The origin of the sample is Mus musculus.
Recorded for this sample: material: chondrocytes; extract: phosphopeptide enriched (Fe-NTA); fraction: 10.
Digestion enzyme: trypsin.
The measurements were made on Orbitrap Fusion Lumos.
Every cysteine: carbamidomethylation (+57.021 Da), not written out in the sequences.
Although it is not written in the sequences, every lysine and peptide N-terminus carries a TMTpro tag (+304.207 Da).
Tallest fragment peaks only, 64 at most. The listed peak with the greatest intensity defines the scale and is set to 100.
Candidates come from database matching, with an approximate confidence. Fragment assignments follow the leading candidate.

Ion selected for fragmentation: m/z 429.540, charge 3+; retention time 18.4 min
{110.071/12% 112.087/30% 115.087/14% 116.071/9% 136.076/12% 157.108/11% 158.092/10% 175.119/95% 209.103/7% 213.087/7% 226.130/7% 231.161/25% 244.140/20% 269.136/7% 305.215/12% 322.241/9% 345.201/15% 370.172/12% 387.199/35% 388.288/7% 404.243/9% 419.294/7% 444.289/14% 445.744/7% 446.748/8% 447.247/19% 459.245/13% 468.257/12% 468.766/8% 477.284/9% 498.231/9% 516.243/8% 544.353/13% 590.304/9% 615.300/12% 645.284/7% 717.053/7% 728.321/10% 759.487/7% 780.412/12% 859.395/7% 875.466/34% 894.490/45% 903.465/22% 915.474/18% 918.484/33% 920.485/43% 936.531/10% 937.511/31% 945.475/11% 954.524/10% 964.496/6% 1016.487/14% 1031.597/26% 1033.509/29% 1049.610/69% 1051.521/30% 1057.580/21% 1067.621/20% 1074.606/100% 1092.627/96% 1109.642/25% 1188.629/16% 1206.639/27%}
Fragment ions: 175.119 = y1, 387.199 = y3, 112.087 = imm. R-NH3, 231.161 = b1++, 544.353 = b2-H3PO4, 305.215 = tag ion, 370.172 = y3-NH3, 157.108 = y1-H2O, 158.092 = y1-NH3, 728.321 = y6-H3PO4, 498.231 = y4-H2O, 516.243 = y4, 645.284 = y5
Leading candidate: RT[Phospho]EEPDR
Confidence: confident
Formula: C43[13C]7H85N14[15N]2O21P | Intensity explained: 21% | Bond coverage: 5 of 6 | Protein's organism: Mus musculus | Measured neutral mass: 1285.598 Da | Order not shown by the fragments: P5-D6